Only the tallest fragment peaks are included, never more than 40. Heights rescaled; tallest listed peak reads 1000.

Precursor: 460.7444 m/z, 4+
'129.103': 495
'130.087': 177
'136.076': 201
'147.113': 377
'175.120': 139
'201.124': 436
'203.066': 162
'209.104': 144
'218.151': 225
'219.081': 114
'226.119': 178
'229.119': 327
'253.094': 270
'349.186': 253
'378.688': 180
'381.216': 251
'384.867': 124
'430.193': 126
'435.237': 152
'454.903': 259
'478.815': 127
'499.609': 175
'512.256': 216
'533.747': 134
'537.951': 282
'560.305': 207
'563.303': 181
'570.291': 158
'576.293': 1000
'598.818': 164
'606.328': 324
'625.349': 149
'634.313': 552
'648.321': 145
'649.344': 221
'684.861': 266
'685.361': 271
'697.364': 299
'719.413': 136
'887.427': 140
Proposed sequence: IDDKATASDLLHAENVK, probability 0.99
Modifications: none | Molecular formula: C78H130N22O29 | Explained intensity: 57% | Protein: Radixin (MGAL_10B045626, A0A8B6GN93) | Protein positions: 278-294 | Measured neutral mass: 1838.948 Da | Order not fixed by the main ion series: S8-L11, A13-V16
Matched peaks: 147.113 is y1, 560.305 is y5, 697.364 is y6, 349.186 is y6^2, 563.303 is y10^2, 598.818 is y11^2, 649.344 is y12^2, 684.861 is y13^2, 499.609 is y14^3, 537.951 is y15^3, 576.293 is y16^3, 229.119 is b2, 129.103 is y1-18, 130.087 is y1-17, 201.124 is a2, 203.066 is internal SD, 209.104 is internal HA, 430.193 is internal DDKA, 685.361 is y13^2 M+1

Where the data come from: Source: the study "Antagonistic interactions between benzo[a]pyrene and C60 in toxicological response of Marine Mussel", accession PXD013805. Sample organism: Mytilus galloprovincialis. Enzymatic digestion was performed using trypsin. Instrument = LTQ Orbitrap Velos.